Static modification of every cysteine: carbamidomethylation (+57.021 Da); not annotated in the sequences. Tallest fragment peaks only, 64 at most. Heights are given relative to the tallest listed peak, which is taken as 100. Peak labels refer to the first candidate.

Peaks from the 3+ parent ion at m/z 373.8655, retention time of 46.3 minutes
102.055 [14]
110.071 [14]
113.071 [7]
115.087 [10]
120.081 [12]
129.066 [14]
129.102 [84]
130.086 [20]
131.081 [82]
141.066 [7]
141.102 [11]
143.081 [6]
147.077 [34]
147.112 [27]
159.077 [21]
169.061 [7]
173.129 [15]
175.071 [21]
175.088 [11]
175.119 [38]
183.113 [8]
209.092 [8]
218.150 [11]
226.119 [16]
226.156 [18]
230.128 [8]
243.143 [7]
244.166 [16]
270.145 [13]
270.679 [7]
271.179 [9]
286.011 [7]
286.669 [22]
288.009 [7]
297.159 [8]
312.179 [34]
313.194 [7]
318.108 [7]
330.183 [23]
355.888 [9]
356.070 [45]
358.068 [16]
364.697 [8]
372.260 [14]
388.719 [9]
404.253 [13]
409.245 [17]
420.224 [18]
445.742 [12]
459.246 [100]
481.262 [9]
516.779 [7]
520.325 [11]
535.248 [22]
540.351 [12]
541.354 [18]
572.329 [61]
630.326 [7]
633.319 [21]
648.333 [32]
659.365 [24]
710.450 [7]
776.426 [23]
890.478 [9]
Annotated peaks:
m/z 147.112: y1
m/z 218.150: y2
m/z 420.224: y3
m/z 535.248: y4
m/z 648.333: y5
m/z 776.426: y6
m/z 388.719: y6²⁺
m/z 890.478: y7
m/z 445.742: y7²⁺
m/z 481.262: y8²⁺
m/z 516.779: y9²⁺
m/z 159.077: b2
m/z 129.102: y1-H2O
m/z 130.086: y1-NH3
m/z 630.326: y5-H2O
m/z 141.066: b2-H2O
m/z 131.081: a2
Plausible peptides: {"SAANKLDW[+15.9949]AK": "high"}
Elemental formula: C49H78N14O16
Calculated mass: 1118.5720 Da
Error: +2.4 ppm
Backbone bonds with an ion: 9 of 9
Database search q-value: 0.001
Organism: Saccharomyces cerevisiae
Order taken from the database: none

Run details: Taxonomy: Saccharomyces cerevisiae. The sample: material: mitochondria. The proteins were cleaved with trypsin. What were the spectra measured on? Orbitrap Exploris 480.